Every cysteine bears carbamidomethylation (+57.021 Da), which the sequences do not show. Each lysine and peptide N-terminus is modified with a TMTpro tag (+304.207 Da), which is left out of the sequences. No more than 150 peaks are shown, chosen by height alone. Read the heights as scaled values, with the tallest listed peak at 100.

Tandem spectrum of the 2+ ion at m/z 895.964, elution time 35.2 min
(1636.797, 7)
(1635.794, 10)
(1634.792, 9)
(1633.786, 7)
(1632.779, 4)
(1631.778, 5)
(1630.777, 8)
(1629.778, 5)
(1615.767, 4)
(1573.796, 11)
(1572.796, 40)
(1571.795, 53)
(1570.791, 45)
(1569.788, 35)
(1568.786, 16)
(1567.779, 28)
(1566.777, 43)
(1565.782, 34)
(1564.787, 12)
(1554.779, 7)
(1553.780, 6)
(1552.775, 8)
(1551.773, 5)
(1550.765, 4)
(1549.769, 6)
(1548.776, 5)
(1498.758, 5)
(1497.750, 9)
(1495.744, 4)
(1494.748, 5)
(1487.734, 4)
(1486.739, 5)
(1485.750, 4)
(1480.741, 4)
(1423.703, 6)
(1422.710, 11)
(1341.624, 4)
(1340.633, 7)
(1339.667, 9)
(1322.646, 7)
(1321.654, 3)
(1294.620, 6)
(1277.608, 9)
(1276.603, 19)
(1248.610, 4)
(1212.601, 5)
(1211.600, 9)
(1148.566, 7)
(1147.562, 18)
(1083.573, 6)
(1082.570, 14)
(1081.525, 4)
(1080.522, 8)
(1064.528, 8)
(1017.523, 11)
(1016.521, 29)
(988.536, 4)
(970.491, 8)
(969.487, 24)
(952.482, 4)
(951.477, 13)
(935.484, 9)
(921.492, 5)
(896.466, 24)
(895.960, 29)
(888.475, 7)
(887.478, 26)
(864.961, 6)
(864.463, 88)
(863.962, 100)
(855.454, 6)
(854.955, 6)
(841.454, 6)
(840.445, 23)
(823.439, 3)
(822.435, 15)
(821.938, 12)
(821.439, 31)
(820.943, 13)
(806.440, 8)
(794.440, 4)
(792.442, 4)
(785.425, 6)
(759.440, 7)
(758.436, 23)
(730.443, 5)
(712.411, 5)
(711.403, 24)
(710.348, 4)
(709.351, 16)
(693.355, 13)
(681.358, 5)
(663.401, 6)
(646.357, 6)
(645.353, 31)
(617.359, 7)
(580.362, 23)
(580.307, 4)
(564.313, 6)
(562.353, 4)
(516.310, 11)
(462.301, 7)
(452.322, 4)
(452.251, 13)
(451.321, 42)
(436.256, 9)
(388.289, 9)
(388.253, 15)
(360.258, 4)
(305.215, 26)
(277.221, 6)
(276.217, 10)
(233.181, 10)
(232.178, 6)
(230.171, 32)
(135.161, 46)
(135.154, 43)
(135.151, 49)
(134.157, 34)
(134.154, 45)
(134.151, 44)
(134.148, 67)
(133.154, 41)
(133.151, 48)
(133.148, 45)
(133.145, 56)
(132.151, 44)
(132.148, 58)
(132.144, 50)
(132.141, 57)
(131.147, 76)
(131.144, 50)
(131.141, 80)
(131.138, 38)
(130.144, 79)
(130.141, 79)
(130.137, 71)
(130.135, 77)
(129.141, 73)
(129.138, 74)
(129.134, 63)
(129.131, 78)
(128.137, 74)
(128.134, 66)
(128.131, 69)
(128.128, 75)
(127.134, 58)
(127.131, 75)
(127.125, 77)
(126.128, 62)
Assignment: M(+15.99)QEIEEMEK (confidence 99%)
Share of listed intensity explained: 79%
Backbone bonds with an ion: 8 of 8
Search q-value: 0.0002
Protein: SRSF protein kinase 1 (SRPK1, Q96SB4)
Labelled peaks: y1 (451.321); y2 (580.362); y3 (711.403); y4 (840.445); y5 (969.487); y6 (1082.570); y8 (1339.667); b1 (452.251); b2 (580.307); b3 (709.351); b5 (951.477); b6 (1080.522); y2-H2O (562.353); y4-H2O (822.435); y8-H2O (1321.654); y8-NH3 (1322.646); b2-CH4SO (516.310); b3-CH4SO (645.353); b4-CH4SO (758.436); b5-CH4SO (887.478); b6-CH4SO (1016.521); b7-CH4SO (1147.562); b8-CH4SO (1276.603); a3 (681.358); precursor-CH4SO++ (863.962); precursor++ (895.960); cleaved tag (305.215); reporter (126.128); reporter (127.125); reporter (127.131); reporter (127.134); reporter (128.128); reporter (128.131); reporter (128.134); reporter (128.137); reporter (129.131); reporter (129.134); reporter (129.138); reporter (129.141); reporter (130.135); reporter (130.137); reporter (130.141); reporter (130.144); reporter (131.138); reporter (131.141); reporter (131.144); reporter (131.147); reporter (132.141); reporter (132.144); reporter (132.148); reporter (132.151); reporter (133.145); reporter (133.148); reporter (133.151); reporter (133.154); reporter (134.148); reporter (134.151); reporter (134.154); reporter (134.157); reporter (135.151); reporter (135.154); reporter (135.161); y1 13C (452.322); b3-CH4SO 13C (646.357); b3 13C (710.348); y3 13C (712.411); b4-CH4SO 13C (759.440); y4-H2O 13C (823.439); y4 13C (841.454); precursor-CH4SO++ 13C (864.463); precursor-CH4SO++ 13C2 (864.961); b5-CH4SO 13C (888.475); precursor++ 13C (896.466); b5 13C (952.482); y5 13C (970.491); b6-CH4SO 13C (1017.523); b6 13C (1081.525); y6 13C (1083.573); b7-CH4SO 13C (1148.566); b8-CH4SO 13C (1277.608)

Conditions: The sample was taken from Homo sapiens. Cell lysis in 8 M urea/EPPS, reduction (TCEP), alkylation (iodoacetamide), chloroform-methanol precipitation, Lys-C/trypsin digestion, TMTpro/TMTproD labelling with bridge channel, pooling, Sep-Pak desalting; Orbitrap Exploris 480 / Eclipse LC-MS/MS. Sample details: material: cells. Enzyme used for proteolysis: trypsin. Tandem mass spectra were obtained by HCD.